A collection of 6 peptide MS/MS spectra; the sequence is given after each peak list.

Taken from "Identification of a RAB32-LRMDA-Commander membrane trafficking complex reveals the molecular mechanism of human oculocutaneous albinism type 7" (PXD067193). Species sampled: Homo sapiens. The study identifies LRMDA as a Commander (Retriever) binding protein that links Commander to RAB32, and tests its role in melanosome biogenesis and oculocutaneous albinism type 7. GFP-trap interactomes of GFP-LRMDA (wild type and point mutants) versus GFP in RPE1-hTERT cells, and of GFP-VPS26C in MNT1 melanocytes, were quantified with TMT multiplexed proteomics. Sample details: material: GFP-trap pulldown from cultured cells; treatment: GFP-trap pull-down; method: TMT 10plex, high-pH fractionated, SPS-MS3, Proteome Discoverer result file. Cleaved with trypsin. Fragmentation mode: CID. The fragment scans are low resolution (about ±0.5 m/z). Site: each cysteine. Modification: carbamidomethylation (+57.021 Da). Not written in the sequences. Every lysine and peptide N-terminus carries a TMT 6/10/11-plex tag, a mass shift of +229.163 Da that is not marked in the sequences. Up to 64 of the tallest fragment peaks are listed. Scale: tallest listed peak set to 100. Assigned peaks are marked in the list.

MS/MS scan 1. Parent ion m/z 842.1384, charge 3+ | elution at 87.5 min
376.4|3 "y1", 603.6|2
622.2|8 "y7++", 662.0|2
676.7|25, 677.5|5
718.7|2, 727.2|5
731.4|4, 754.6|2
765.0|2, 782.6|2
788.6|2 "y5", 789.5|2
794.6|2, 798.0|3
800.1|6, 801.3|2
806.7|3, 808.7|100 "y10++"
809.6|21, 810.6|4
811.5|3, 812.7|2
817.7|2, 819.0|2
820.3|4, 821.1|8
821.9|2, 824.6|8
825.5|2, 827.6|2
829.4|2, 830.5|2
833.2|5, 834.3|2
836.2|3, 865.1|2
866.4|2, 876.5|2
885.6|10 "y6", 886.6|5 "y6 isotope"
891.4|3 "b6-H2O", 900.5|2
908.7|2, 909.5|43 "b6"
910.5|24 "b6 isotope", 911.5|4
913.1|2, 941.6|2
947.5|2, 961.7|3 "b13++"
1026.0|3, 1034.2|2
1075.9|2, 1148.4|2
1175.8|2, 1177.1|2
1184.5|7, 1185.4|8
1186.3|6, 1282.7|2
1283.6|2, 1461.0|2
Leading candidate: TQSTFDPFEKPANQVK
How sure: very strong
Share of listed intensity explained: 50%
Taxon: Homo sapiens

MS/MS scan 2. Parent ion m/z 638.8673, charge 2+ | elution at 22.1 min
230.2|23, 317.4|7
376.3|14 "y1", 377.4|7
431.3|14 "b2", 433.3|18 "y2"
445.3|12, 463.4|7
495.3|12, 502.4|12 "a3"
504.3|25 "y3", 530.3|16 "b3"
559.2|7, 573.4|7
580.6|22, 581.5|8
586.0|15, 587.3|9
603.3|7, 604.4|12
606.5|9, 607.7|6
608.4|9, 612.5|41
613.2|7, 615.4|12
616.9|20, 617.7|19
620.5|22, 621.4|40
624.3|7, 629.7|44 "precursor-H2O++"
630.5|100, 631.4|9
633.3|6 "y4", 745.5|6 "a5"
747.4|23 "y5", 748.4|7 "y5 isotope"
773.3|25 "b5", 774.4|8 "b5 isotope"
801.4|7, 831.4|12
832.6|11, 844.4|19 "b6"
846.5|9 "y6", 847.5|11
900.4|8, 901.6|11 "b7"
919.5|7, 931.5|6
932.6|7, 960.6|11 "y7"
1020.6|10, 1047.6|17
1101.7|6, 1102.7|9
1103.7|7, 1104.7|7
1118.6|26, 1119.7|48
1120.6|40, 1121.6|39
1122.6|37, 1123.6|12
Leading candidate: SNVNEAGK
How sure: very strong
Share of listed intensity explained: 26%
Taxon: Homo sapiens

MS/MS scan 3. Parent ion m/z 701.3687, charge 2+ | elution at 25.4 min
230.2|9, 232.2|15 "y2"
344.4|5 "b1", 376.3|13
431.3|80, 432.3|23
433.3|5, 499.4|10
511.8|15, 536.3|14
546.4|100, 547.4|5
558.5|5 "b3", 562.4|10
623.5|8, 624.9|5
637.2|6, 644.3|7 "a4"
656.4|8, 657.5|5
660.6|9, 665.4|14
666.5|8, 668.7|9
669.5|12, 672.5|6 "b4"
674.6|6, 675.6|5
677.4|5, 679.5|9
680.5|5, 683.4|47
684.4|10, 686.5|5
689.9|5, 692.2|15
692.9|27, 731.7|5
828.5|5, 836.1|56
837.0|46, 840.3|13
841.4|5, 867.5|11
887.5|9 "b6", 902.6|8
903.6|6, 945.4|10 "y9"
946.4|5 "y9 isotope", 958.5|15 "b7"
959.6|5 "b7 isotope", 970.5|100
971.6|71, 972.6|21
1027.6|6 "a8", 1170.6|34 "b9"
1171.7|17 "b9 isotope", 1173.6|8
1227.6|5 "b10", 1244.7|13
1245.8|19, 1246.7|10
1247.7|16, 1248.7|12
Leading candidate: NITNSQAPDGR
How sure: strong
Share of listed intensity explained: 13%
Taxon: Homo sapiens

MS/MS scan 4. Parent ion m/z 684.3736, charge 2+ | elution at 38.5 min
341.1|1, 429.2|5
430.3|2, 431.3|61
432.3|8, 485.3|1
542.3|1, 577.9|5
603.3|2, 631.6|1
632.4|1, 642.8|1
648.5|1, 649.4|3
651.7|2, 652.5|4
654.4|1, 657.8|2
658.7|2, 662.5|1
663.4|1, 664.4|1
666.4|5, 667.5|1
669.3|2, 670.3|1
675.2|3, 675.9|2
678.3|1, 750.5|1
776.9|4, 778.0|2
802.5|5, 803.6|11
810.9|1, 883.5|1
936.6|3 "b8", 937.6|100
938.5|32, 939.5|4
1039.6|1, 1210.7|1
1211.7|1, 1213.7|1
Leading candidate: VGVGHAGEWAR
How sure: strong
Share of listed intensity explained: 1%
Taxon: Homo sapiens

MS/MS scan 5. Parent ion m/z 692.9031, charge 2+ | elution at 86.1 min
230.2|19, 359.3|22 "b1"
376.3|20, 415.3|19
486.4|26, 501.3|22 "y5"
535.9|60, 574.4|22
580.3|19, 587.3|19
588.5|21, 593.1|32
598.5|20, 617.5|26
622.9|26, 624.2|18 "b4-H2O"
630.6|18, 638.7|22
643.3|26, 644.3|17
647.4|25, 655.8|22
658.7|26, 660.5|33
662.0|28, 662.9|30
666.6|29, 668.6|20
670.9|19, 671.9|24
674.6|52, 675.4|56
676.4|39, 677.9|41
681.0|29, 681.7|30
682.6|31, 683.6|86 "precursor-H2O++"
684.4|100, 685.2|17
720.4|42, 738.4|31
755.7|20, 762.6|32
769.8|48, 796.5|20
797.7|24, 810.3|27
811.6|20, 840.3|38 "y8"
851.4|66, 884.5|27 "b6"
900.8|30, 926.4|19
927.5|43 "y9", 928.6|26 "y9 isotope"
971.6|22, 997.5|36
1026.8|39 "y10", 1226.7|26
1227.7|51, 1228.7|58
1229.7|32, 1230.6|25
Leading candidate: EVSPLEVVGAR
How sure: strong
Share of listed intensity explained: 16%
Taxon: Homo sapiens

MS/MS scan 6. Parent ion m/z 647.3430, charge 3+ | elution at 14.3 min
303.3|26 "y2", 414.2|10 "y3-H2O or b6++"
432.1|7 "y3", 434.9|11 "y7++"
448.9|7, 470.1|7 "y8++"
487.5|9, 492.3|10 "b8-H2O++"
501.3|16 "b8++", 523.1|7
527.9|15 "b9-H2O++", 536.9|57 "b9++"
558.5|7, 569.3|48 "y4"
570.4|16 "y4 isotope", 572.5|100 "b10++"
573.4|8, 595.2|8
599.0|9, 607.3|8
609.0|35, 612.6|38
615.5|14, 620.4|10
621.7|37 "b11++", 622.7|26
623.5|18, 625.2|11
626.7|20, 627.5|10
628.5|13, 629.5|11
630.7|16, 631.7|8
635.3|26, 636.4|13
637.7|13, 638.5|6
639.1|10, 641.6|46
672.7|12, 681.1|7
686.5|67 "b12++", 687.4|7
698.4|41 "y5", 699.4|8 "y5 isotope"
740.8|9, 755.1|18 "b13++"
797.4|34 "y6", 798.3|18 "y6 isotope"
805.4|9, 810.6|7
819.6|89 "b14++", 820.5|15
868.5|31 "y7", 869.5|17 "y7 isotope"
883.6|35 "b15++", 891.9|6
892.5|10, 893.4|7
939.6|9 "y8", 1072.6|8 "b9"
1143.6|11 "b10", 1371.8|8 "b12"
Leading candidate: RPASVSSSAAVEHEQR
How sure: very strong
Share of listed intensity explained: 60%
Taxon: Homo sapiens